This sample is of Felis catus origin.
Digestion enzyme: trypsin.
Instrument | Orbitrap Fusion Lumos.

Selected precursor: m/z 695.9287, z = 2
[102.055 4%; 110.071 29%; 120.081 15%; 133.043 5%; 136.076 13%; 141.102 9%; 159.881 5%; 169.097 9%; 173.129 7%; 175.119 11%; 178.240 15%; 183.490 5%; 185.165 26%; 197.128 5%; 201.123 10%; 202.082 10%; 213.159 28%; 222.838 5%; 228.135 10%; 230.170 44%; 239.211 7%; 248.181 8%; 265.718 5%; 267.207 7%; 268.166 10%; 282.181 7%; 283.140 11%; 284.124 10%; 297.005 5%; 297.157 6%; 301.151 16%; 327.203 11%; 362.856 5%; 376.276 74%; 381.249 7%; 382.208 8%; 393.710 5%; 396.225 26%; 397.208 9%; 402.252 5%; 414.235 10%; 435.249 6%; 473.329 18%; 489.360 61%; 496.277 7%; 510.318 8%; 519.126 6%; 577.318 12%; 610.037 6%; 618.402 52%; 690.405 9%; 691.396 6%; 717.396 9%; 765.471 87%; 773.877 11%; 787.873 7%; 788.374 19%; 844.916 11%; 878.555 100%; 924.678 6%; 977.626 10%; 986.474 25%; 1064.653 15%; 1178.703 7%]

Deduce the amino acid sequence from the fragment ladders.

A precursor at m/z 695.9287 with charge 2+ means a neutral mass of 1389.843 Da.

We read the y series from the C-terminus, starting from water plus a proton (19.018):
y1 376.276: +357.258 = K(+229.16)
y2 489.360: +113.084 = L/I
y3 618.402: +129.042 = E
y4 765.471: +147.069 = F
y5 878.555: +113.084 = L/I
y6 977.626: +99.071 = V
y7 1064.653: +87.027 = S
y8 1178.703: +114.050 = N
Remaining mass between the last y ion and MH+: 212.15 = possibly L/I + V

b ions read from the N-terminal end; the starting point is a proton (1.007):
b2 213.159: +212.152 = possibly L/I + V
b3 327.203: +114.044 = N
b4 414.235: +87.032 = S

These steps get as far as [gap 212.152]NSVLFELK(+229.16), leaving the gaps open. Mass does not tell L from I, so L stands for either.

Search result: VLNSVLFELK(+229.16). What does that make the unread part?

The gap of 212.152 is VL, calculated 212.152.
The whole peptide comes to 1389.843 Da, against 1389.843 measured.

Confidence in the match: high, 99%
Peak labels:
  878.555 y5
  765.471 y4
  376.276 y1
  489.360 y2
  618.402 y3
  230.170 tag ion
  213.159 b2
  185.165 a2
  396.225 b4-H2O
  301.151 int NSV
  1064.653 y7
  120.081 Imm-F
  327.203 b3
  283.140 int NSV-H2O
  977.626 y6
  414.235 b4
  202.082 int NS
  228.135 int LN
  397.208 b4-NH3
  1178.703 y8
  496.277 b5-NH3
  102.055 Imm-E